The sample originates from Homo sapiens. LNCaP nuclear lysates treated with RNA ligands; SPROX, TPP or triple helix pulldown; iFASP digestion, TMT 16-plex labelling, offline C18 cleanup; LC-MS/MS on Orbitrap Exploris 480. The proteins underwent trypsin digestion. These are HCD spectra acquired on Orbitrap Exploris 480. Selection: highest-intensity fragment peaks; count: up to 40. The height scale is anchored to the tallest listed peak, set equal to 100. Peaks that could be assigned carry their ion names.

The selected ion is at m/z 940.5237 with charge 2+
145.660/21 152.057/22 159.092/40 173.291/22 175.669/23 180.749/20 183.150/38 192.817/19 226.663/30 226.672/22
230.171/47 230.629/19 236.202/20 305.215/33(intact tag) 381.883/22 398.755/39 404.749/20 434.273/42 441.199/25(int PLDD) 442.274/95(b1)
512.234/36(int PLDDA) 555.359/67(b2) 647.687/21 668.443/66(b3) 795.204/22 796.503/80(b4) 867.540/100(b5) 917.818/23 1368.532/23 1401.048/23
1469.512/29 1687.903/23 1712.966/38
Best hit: [TMTpro]-HLLQAPLDDAQEIL (moderate, 75%)
Neutral mass: 1879.033 Da